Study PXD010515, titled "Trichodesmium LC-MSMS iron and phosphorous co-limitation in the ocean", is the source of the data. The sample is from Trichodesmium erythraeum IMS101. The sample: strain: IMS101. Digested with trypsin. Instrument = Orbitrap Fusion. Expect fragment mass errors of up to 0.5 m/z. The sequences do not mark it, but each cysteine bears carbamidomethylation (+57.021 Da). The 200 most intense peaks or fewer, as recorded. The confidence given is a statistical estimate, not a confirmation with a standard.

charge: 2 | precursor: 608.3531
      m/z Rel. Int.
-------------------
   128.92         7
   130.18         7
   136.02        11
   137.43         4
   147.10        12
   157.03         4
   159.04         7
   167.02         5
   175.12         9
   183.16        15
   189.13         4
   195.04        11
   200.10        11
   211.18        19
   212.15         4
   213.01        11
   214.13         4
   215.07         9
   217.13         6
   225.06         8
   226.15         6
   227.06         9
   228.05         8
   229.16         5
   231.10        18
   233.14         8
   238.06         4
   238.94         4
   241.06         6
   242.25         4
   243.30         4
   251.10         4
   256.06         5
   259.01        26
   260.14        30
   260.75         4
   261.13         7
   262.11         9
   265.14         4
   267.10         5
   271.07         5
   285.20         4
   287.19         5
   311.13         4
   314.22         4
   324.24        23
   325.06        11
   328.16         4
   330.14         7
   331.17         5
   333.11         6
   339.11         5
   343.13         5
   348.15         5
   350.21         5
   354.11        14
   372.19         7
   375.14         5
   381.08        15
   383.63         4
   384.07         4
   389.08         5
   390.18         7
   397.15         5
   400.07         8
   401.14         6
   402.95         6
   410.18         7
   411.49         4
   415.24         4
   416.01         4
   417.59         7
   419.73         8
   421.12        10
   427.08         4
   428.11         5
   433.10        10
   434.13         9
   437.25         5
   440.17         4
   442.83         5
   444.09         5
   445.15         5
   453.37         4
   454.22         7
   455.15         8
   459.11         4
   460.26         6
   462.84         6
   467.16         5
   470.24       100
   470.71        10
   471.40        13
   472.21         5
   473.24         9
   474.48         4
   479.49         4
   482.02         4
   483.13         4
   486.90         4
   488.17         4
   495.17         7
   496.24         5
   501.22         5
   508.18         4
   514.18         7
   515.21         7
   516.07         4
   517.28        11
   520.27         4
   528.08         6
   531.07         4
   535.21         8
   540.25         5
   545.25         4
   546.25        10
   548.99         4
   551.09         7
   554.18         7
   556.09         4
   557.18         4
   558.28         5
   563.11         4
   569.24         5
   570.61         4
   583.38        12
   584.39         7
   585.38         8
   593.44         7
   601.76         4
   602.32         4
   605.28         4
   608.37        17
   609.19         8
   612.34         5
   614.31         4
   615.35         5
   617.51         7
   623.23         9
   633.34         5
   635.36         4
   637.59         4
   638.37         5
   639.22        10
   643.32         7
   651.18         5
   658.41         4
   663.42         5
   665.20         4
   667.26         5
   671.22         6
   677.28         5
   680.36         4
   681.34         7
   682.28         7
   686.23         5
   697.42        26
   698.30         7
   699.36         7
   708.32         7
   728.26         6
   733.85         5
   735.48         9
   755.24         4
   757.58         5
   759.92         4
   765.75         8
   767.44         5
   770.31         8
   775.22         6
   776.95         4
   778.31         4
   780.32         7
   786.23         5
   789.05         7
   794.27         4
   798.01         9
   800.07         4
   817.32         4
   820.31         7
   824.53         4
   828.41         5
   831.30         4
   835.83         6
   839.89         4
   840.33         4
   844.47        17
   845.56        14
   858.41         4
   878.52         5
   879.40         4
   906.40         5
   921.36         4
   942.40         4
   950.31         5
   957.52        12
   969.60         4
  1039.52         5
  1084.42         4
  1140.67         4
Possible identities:
* EELFNIPILK - 0.99
PTMs: none | Chemical formula: C58H94N12O16 | Theoretical neutral mass: 1214.6911 Da | Precursor mass error: +0.5 ppm | Explained intensity: 21% | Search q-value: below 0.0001 | Protein match: 1-acyl-sn-glycerol-3-phosphate acyltransferase (Tery_1819, Q114J8) | Position in protein: 75-84 | Taxon: Trichodesmium erythraeum | Precursor neutral mass: 1214.692 Da | Residues the ladder does not order: P7-I8
Assigned peaks:
* 147.10 = y(1)
* 260.14 = y(2)
* 470.24 = y(4)
* 583.38 = y(5)
* 697.42 = y(6)
* 844.47 = y(7)
* 957.52 = y(8)
* 259.01 = b(2)
* 372.19 = b(3)
* 633.34 = b(5)
* 241.06 = b(2)-H2O
* 354.11 = b(3)-H2O
* 501.22 = b(4)-H2O
* 231.10 = a(2)
* 698.30 = y(6)+i